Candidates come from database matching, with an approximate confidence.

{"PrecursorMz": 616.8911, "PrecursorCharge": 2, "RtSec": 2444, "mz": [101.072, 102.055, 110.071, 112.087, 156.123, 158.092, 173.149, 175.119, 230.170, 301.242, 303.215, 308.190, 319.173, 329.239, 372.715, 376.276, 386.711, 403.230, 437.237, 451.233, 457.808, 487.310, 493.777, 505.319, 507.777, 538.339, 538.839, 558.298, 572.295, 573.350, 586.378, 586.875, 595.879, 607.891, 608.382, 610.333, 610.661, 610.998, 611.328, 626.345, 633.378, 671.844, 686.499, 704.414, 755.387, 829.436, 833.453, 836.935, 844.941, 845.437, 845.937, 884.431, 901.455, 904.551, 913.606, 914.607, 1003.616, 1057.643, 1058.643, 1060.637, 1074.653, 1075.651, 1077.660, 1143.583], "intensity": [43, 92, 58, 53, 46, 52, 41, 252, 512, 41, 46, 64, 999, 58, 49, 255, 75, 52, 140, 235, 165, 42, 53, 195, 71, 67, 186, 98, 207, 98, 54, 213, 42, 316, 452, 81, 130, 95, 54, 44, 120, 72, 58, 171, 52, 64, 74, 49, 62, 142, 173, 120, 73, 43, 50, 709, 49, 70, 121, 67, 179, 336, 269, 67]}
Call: [+229.1629]-VK[+229.1629]LDGSR (medium)
Fragment annotation: 319.173 = y3; 914.607 = b4; 230.170 = whole tag; 608.382 = precursor-NH3^2+; 607.891 = precursor-H2O^2+; 175.119 = y1; 457.808 = b4^2+; 329.239 = b1; 686.499 = b2; 586.378 = int(K[+229.1629]LD); 112.087 = R-NH3 immonium; 158.092 = y1-NH3; 301.242 = a1
Probable second peptide in the scan: [+229.1629]-QREEEIEAQEK[+229.1629] (3+, m/z 616.34): 376.276 = y1; 505.319 = y2; 633.378 = y3; 704.414 = y4; 833.453 = y5; 901.455 = b5; 1143.583 = b7

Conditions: The sample comes from Mus musculus. The sample: material: bone marrow myeloid progenitor cells (Lineage- Sca1- Kit+); genotypes mixed: control (Elp3 floxed) and Elp3-deficient (Elp3 floxed vav-iCre), 3 each. For digestion, trypsin was used. Data acquired on Q Exactive.